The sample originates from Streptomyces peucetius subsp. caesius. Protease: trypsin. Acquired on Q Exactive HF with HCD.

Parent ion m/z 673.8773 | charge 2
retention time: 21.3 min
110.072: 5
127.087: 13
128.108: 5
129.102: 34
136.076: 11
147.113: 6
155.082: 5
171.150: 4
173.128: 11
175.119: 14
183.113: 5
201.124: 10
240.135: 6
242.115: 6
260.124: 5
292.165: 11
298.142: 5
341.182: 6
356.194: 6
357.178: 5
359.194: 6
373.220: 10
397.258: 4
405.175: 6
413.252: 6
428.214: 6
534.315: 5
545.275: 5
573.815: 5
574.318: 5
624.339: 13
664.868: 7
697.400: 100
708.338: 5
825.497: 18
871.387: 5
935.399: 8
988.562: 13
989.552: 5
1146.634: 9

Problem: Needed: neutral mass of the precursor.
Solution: 1345.740 Da. Working: subtract the proton mass 1.00728 from the m/z, then multiply by 2.

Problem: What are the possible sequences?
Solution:
#1 VTGTYKPVQPTR (confident, 99%)

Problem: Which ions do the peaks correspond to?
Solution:
  136.076 Imm-Y
  173.128 a2
  175.119 y1
  183.113 b2-18
  201.124 b2
  240.135 b3-18
  242.115 internal TGT-18
  260.124 internal TGT
  292.165 internal YK
  341.182 b4-18
  356.194 y3-17
  359.194 b4
  373.220 y3
  413.252 y7^2+
  573.815 y10^2+
  574.318 y10^2+ 13C
  624.339 y11^2+
  664.868 precursor-18^2+
  697.400 y6
  825.497 y7
  988.562 y8
  1146.634 y10

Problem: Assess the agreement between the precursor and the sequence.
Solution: Error +3.4 ppm vs. calculated m/z 673.8750.

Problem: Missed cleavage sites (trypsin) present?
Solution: None.